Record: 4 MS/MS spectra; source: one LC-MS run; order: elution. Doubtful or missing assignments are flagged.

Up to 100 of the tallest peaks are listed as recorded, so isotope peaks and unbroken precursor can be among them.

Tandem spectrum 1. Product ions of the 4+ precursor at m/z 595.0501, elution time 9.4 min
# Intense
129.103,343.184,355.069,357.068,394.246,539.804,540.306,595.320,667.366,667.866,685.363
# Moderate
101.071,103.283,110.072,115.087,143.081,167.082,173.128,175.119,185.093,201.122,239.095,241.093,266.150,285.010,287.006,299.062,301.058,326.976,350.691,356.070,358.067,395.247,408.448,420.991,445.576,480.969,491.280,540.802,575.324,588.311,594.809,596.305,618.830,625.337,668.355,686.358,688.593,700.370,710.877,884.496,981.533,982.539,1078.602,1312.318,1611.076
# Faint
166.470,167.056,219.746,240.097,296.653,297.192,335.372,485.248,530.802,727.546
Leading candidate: AAKNTNNN[+0.9840]QSPSAPPAKPPSTQR
Estimated probability: 0.20
Lower-ranked matches: AAKN[+0.9840]TNNNQSPSAPPAKPPSTQR, probability 0.20; AAKNTNN[+0.9840]NQSPSAPPAKPPSTQR, probability 0.20; AAKNTN[+0.9840]NNQSPSAPPAKPPSTQR, probability 0.20
The site of the modification is ambiguous.
Source protein: A-kinase anchor protein 4 (AKAP4, Q5JQC9); Species: Homo sapiens
Fragment matches for the first candidate: 175.119 y_1, 588.311 y_5, 685.363 y_6, 343.184 y_6^2, 884.496 y_8, 491.280 y_9^2, 1078.602 y_10, 539.804 y_10^2, 575.324 y_11^2, 667.366 y_13^2, 710.877 y_14^2, 143.081 b_2, 530.802 y_10-H2O^2, 115.087 a_2, 167.082 internal SP-H2O, 185.093 internal SP, 266.150 internal APP, 297.192 internal PAK, 394.246 internal PPAK, 101.071 Q immonium, 395.247 internal PPAK isotope, 540.306 y_10^2 isotope, 540.802 y_10^2 2nd isotope, 667.866 y_13^2 isotope

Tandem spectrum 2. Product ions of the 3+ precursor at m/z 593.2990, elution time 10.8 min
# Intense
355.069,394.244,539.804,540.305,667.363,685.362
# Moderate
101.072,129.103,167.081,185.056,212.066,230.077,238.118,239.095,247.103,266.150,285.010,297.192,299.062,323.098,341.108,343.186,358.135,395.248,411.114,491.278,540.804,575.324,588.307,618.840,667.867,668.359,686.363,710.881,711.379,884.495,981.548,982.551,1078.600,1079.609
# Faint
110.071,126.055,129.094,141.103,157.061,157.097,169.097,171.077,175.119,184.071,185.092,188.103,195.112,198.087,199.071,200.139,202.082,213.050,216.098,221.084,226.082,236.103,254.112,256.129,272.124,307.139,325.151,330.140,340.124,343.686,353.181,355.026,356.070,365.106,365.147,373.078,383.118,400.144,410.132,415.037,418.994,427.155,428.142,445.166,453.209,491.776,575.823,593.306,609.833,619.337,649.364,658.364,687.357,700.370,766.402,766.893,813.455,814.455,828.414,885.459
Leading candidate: NN[+0.9840]QSPSAPPAKPPSTQR
Estimated probability: 0.70
Lower-ranked matches: N[+0.9840]NQSPSAPPAKPPSTQR, probability 0.25
The site of the modification is ambiguous.
Source protein: A-kinase anchor protein 4 (AKAP4, Q5JQC9); Species: Homo sapiens
Fragment matches for the first candidate: 175.119 y_1, 588.307 y_5, 685.362 y_6, 343.186 y_6^2, 813.455 y_7, 884.495 y_8, 981.548 y_9, 491.278 y_9^2, 1078.600 y_10, 539.804 y_10^2, 575.324 y_11^2, 618.840 y_12^2, 667.363 y_13^2, 710.881 y_14^2, 230.077 b_2, 358.135 b_3, 445.166 b_4, 609.833 y_12-H2O^2, 658.364 y_13-H2O^2, 766.402 y_15-NH3^2, 212.066 b_2-H2O, 213.050 b_2-NH3, 340.124 b_3-H2O, 341.108 b_3-NH3, 427.155 b_4-H2O, 428.142 b_4-NH3, 202.082 a_2, 330.140 a_3, 141.103 internal AP-CO, 157.097 internal SP-CO, 167.081 internal SP-H2O, 169.097 internal AP, 185.092 internal SP, 188.103 internal QS-CO, 195.112 internal PP, 198.087 internal QS-H2O, 200.139 internal AK, 216.098 internal QS, 238.118 internal PSA-H2O, 254.112 internal SPS-H2O, 256.129 internal PSA, 266.150 internal APP, 272.124 internal SPS, 297.192 internal PAK, 353.181 internal PSAP, 394.244 internal PPAK, 101.072 Q immonium, 343.686 y_6^2 isotope, 395.248 internal PPAK isotope, 491.776 y_9^2 isotope, 540.305 y_10^2 isotope, 540.804 y_10^2 2nd isotope, 575.823 y_11^2 isotope, 619.337 y_12^2 isotope, 667.867 y_13^2 isotope, 686.363 y_6 isotope, 711.379 y_14^2 isotope, 814.455 y_7 isotope, 982.551 y_9 isotope, 1079.609 y_10 isotope

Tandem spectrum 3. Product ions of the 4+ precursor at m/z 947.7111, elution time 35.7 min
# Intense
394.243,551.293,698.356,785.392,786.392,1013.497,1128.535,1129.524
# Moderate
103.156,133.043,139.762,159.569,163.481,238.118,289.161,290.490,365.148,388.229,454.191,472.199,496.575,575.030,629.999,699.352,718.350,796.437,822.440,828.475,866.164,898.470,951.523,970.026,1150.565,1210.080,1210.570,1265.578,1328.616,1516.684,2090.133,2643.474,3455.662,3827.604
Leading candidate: Q[+0.9840]SPSAPPAKPPSTQRAVISPDGEC[+57.0215]SIDDLSFYVNR
Estimated probability: 0.75
Lower-ranked matches: QSPSAPPAKPPSTQ[+0.9840]RAVISPDGEC[+57.0215]SIDDLSFYVNR, probability 0.15
The site of the modification is ambiguous.
Source protein: A-kinase anchor protein 4 (AKAP4, Q5JQC9); Species: Homo sapiens
Fragment matches for the first candidate: 289.161 y_2, 388.229 y_3, 551.293 y_4, 698.356 y_5, 785.392 y_6, 898.470 y_7, 1013.497 y_8, 1128.535 y_9, 472.199 b_5, 951.523 b_19^2, 1150.565 b_23^2, 454.191 b_5-H2O, 1265.578 b_25-NH3^2, 394.243 internal PPAK, 133.043 C(cam) immonium, 786.392 y_6 isotope

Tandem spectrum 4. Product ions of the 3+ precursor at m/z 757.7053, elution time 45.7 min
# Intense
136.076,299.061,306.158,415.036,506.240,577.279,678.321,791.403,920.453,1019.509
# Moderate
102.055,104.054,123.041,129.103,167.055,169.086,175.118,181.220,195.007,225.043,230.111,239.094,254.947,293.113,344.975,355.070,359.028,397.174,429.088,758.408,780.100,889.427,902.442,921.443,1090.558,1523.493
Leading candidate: ASKIASEMAYEAVELTAAEMR
Estimated probability: 0.90
Lower-ranked matches: none
Mods: none; Source protein: A-kinase anchor protein 4 (AKAP4, Q5JQC9); Species: Homo sapiens
Fragment matches: 175.118 y_1, 306.158 y_2, 506.240 y_4, 577.279 y_5, 678.321 y_6, 791.403 y_7, 920.453 y_8, 1019.509 y_9, 1090.558 y_10, 889.427 b_9, 902.442 y_8-H2O, 293.113 internal YE, 102.055 E immonium, 104.054 M immonium, 136.076 Y immonium

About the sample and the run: Sample from Homo sapiens. Conditions of this sample: material: ejaculated spermatozoa. Precursors were fragmented using HCD.